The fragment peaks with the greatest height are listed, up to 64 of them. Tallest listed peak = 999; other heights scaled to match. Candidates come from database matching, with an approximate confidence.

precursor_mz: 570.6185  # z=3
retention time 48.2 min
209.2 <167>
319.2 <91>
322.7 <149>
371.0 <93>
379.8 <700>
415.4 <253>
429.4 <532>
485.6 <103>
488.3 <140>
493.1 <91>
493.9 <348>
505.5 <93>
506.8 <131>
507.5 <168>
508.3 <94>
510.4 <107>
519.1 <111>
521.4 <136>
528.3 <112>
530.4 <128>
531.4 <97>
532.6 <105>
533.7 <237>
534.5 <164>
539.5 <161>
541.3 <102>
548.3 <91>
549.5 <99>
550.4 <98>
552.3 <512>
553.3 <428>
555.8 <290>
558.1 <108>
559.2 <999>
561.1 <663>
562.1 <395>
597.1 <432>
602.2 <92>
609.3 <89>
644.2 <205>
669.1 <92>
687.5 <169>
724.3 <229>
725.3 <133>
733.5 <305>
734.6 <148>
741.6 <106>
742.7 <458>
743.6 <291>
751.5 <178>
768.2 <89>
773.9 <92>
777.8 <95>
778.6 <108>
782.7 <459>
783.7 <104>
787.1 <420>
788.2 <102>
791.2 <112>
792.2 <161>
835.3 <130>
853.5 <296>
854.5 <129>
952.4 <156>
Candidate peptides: {"HAQGIHNVEGDKNYK": "99%"}
Chemical formula: C73H112N24O24; Bonds covered: 10 of 14; Protein: Phosphoglycerate mutase-like protein 1 (KIW84_072683, A0A9D4ZXL6); Residues: 23-37; Neutral mass: 1708.834 Da; Order taken from the database: G4-I5, G10-D11, K12-Y14
Fragment assignments:
ion	m/z
b2	209.2
b3-18	319.2
b6(2+)	322.7
b7(2+)	379.8
b8(2+)	429.4
b9(2+)	493.9
b5	507.5
y4	552.3
y10(2+)	602.2
b6 or b12(2+)	644.2
y12(2+)	687.5
y6	724.3
y6 iso1	725.3
y13(2+)	751.5
b14(2+)	782.7
y14(2+)	787.1
y7	853.5
y7 iso1	854.5
y8	952.4

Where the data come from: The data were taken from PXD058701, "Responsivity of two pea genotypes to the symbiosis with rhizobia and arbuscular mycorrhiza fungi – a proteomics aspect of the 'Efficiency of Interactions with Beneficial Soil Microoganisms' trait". The sample under study is from Lathyrus oleraceus. The digestion used trypsin. Fragmentation by CID; spectra measured on LTQ Orbitrap. Fragments were measured at unit resolution, so match them within 0.5 m/z.